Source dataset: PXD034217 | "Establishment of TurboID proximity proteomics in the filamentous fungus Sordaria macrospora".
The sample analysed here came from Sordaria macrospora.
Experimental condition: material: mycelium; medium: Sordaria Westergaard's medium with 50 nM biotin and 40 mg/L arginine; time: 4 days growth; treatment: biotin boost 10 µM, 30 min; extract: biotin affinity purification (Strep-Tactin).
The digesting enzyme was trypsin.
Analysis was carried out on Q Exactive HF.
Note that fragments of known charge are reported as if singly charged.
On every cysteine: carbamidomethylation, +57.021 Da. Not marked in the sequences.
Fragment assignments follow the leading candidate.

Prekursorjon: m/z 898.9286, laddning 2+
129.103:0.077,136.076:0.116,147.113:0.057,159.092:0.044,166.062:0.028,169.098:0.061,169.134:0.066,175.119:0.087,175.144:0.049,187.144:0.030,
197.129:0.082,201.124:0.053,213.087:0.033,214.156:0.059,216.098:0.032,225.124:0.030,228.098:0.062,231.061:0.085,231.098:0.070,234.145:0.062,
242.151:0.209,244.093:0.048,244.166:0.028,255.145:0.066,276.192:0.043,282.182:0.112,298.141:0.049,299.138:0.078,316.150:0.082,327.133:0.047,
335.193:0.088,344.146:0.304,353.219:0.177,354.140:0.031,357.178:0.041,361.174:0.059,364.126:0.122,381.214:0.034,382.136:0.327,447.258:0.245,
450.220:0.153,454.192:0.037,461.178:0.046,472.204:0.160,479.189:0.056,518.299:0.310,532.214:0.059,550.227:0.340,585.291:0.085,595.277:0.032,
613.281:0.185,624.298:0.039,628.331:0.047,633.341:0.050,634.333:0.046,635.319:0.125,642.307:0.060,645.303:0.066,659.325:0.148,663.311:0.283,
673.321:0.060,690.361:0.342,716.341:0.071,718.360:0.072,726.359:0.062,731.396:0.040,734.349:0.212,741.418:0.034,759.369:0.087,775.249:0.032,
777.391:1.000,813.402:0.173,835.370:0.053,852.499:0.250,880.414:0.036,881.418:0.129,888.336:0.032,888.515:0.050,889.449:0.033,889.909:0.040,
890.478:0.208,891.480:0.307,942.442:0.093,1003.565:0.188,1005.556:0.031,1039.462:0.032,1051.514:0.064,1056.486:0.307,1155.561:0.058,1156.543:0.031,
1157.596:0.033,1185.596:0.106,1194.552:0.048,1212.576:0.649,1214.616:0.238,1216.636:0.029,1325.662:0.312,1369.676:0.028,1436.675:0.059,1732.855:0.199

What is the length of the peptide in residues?
Peptide length = 16 residues.

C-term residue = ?
Lysine (K)

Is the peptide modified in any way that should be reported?
The answer is no.

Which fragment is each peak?
147.11 is y1 +K; 234.15 is y2 +S; 335.19 is y3 +T; 450.22 is y4 +D; 613.28 is y5 +Y; 813.40 is y7 +SL; 942.44 is y8 +E; 1056.49 is y9 +N; 1155.56 is y10 +V; 1212.58 is y11 +G; 1325.66 is y12 +L; 231.06 is b2 +DD; 344.15 is b3 +I; 472.20 is b4 +Q; 585.29 is b5 +L; 642.31 is b6 +G; 129.10 is y1-H2O; 595.28 is y5-H2O; 1039.46 is y9-NH3; 718.36 is y13-H2O²⁺; 454.19 is b4-H2O; 624.30 is b6-H2O; 316.15 is a3; 357.18 is internal DIQ; 136.08 is Y immonium

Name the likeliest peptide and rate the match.
DDIQLGVNESLYDTSK (confidence 99%)

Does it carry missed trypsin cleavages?
None present.

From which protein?
Ornithine carbamoyltransferase, mitochondrial (SMACR_02389, A0A8S8ZQK0), residues 115 to 130.

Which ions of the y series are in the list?
y1, y2, y3, y4, y5, y7, y8, y9, y10, y11 and y12.

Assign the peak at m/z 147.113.
The annotation at m/z 147.113 is y1, which stands for the last residue (K), charge 1+.